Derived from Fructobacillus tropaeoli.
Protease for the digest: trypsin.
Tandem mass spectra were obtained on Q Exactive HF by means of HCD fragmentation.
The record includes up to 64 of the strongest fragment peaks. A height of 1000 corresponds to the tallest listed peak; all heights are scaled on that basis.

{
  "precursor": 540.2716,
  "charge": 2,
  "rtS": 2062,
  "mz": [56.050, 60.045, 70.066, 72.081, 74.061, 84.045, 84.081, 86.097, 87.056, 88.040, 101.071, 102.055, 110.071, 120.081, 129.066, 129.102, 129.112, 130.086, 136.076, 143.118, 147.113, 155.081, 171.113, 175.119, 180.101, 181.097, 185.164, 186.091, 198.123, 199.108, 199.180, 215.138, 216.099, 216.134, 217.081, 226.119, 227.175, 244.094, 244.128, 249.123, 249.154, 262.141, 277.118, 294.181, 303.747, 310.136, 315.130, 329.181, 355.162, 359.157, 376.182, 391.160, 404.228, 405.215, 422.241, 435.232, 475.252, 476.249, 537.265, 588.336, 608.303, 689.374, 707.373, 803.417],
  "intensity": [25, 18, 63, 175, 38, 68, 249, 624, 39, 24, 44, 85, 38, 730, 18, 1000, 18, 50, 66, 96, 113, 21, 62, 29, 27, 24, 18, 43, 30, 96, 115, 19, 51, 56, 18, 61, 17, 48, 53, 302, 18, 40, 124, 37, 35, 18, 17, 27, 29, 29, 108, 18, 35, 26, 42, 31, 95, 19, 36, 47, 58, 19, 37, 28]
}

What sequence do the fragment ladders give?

At charge 2+, a precursor m/z of 540.2716 gives a neutral mass of 1078.529 Da.

y series, C-terminal end first, starting from the mass of water plus a proton (19.018):
y1 147.113: +128.095 = K
y2 262.141: +115.028 = D
y3 376.182: +114.041 = N
y4 475.252: +99.070 = V
y5 588.336: +113.084 = L/I
y6 689.374: +101.038 = T
y7 803.417: +114.043 = N
The last y ion falls 276.12 short of MH+, which corresponds to a gap consistent with E + F

b series, N-terminal residue first, counted from a proton (1.007):
b2 277.118: +276.111 = a gap consistent with E + F
b3 391.160: +114.042 = N

These steps get as far as [276.111 Da]NTLVNDK, leaving the gaps open. Mass does not tell L from I, so L stands for either.

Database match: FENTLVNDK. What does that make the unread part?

Gap 276.111 -> FE (276.111)
Calculated mass 1078.529 Da; observed 1078.529 Da.

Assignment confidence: 99%
Ion assignments: 147.113: y1+ | 262.141: y2+ | 376.182: y3+ | 475.252: y4+ | 588.336: y5+ | 689.374: y6+ | 803.417: y7+ | 277.118: b2+ | 391.160: b3+ | 129.102: y1-H2O+ | 130.086: y1-NH3+ | 244.128: y2-H2O+ | 359.157: y3-NH3+ | 249.123: a2+ | 215.138: internal TL | 216.099: internal NT | 244.094: internal EN | 329.181: internal NTL | 72.081: V immonium | 74.061: T immonium | 84.045: E-H2O immonium | 84.081: K-NH3 immonium | 86.097: L/I immonium | 87.056: N immonium | 88.040: D immonium | 102.055: E immonium | 120.081: F immonium